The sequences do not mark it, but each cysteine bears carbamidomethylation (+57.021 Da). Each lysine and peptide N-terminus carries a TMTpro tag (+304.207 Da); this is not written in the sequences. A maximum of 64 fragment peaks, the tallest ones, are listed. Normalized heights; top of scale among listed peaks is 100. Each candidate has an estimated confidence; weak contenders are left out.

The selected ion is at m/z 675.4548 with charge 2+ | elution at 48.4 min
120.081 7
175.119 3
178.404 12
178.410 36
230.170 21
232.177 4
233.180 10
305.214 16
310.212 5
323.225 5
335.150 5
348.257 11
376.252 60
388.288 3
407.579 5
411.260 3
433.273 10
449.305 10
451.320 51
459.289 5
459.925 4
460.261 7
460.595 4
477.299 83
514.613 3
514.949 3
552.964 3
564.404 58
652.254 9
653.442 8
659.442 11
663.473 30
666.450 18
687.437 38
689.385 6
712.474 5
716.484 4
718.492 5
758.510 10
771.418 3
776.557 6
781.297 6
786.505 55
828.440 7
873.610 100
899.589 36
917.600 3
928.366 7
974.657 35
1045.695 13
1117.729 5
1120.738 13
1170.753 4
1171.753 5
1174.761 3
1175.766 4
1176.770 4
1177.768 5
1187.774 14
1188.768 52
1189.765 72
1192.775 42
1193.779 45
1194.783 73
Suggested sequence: ATPLVLK
Est. probability: 99%
Competing matches: none in contention
Molecular formula: C51[13C]14H114N10[15N]4O15; Species: Homo sapiens; Measured neutral mass: 1348.895 Da
Fragment matches:
305.214,cleaved tag
310.212,internal PLV
348.257,a1
376.252,b1
411.260,internal TPLV
449.305,a2
451.320,y1
459.289,b2-H2O
477.299,b2
564.404,y2
659.442,a4
663.473,y3
666.450,parent-H2O(2+)
687.437,b4
758.510,a5
776.557,y4
786.505,b5
873.610,y5
899.589,b6
974.657,y6

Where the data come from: Sample species: Homo sapiens. HCT116 NP-40 lysates treated 30 min with 1 mM metabolite or water, heated 48-58 °C, soluble fraction pooled, SP3 trypsin/LysC digestion, TMTpro labelling, basic RP fractionation (12 fractions), nanoLC-MS/MS on Orbitrap Fusion Lumos, HCD MS2. Experimental condition: strain: HCT116; material: cell lysate; extract: soluble fraction after 48-58 °C heat gradient; multiplexed treatments: water control, O-acetyl-ADP-ribose, ADP-ribose, nicotinamide, NAD, AMP (1 mM each). Protease for the digest: trypsin. Setup: Orbitrap Fusion Lumos, HCD.